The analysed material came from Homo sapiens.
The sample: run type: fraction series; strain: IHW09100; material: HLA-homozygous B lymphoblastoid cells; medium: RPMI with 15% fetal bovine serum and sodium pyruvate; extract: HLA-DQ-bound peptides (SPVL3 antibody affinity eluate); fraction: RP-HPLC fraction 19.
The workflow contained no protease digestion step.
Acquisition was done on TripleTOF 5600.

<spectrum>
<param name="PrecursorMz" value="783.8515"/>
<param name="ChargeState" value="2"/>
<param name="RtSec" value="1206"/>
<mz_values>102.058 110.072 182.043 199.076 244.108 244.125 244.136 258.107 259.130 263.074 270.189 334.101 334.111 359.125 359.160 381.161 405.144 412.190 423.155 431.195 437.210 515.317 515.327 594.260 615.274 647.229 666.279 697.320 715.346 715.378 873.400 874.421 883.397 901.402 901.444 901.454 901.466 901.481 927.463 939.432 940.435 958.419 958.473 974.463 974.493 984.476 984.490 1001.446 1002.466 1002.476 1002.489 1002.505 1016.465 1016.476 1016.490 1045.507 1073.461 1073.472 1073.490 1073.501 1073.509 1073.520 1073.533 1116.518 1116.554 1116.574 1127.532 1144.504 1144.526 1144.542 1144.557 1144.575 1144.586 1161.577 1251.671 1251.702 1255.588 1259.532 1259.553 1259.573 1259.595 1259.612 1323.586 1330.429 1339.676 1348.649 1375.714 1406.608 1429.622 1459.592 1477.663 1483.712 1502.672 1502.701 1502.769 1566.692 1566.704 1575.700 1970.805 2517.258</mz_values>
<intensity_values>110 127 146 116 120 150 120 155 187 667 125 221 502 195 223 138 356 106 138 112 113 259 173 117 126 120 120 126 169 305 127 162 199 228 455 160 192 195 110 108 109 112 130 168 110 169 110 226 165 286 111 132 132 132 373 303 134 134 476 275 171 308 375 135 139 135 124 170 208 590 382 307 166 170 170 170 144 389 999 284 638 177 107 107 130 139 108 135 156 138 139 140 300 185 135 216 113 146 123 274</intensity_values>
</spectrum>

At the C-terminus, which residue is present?
It is alanine (A).

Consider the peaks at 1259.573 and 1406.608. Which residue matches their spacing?
The two peaks differ by 147.035; this matches methionine (M) with oxidation, residue mass 147.035.

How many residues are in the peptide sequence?
Length: 14 residues.

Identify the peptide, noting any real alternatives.
NEDLRSWTAADM[Oxidation]AA
Certainty: almost certain, 99%

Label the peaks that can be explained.
imm(E) = 102.058, b3 = 359.125, y4-CH4SO = 359.160, y4-H2O = 405.144, y4 = 423.155, y7 = 666.279, b6-H2O = 697.320, b6 = 715.346, b7-H2O = 883.397, b7 = 901.402, a8 = 974.463, b8-H2O = 984.476, b8 = 1002.466, a9 = 1045.507, b9 = 1073.501, a10 = 1116.554, b10-NH3 = 1127.532, b10 = 1144.542, y11-CH4SO = 1144.575, b11 = 1259.573, y12-CH4SO = 1259.612, y12 = 1323.586, b12 = 1406.608, b13 = 1477.663, precursor = 1566.692

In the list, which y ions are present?
y4, y7 and y12.

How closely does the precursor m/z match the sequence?
Calculation gives m/z 783.8463, hence an error of +6.7 ppm.